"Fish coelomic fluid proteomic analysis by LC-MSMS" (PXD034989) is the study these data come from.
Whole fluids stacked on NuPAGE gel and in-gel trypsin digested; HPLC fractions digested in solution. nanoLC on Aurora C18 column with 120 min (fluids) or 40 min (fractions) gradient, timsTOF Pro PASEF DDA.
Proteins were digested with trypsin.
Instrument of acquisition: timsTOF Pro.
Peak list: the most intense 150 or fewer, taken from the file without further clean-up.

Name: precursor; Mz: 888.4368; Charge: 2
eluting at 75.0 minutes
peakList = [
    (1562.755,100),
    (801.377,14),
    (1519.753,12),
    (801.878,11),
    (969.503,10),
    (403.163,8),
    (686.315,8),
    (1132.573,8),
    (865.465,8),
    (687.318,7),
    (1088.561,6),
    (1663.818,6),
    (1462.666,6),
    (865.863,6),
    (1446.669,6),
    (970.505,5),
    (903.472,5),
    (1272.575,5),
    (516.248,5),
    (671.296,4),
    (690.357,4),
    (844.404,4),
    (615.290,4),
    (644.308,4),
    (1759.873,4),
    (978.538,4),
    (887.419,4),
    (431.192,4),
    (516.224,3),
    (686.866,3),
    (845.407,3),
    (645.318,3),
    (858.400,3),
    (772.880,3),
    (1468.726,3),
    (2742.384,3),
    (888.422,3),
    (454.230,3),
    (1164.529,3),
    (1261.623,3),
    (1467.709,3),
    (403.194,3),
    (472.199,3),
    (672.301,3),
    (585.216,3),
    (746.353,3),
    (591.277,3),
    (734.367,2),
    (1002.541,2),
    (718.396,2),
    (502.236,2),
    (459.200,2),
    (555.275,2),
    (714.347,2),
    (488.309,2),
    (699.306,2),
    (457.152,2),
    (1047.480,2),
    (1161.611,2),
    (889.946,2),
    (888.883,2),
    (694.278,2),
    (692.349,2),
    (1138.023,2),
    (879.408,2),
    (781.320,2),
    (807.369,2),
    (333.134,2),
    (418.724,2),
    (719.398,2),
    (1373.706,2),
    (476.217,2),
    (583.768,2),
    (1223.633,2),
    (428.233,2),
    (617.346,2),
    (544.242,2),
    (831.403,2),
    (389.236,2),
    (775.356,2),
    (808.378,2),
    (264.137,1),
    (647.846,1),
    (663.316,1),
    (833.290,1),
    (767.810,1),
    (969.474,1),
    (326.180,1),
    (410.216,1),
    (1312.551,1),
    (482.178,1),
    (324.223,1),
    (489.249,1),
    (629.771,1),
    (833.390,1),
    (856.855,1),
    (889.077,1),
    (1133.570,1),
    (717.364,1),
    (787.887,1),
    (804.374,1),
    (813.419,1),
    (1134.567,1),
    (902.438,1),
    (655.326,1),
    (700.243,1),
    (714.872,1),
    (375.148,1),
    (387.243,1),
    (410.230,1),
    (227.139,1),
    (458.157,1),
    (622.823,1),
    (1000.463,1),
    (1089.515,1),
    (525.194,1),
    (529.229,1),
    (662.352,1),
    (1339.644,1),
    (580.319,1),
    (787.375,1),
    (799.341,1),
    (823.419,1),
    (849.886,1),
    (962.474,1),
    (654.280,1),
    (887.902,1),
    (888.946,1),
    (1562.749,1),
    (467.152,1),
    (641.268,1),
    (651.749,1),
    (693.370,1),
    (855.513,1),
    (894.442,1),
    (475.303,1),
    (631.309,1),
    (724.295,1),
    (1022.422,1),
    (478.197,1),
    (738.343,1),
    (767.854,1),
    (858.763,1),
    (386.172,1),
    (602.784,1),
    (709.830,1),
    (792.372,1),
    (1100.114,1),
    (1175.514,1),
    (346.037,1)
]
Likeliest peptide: AMEAIQYPFGITSYGK
Est. probability: 90%
Mods: none
Molecular formula: C82H122N18O24S
Precursor error: -0.5 ppm
Bonds covered: 6 of 15
Observed mass: 1774.859 Da
Order not shown by the fragments: A1-A4, P8-I11, S13-K16
Matched peaks:
403.163 → b4
454.230 → y4
516.248 → b5
555.275 → y5
644.308 → b6
807.369 → b7
808.378 → b7 isotope
844.404 → y15-NH3^2
969.503 → y9
970.505 → y9 isotope
1132.573 → y10
1133.570 → y10 isotope
1134.567 → y10 2nd isotope
1373.706 → y12
Another precursor seems to contribute: LTPEDDQIFTEVELK [z=2] - y3 389.236, y4 488.309, y5 617.346, y6 718.396, b7 799.341, y7 865.465, y13 1562.755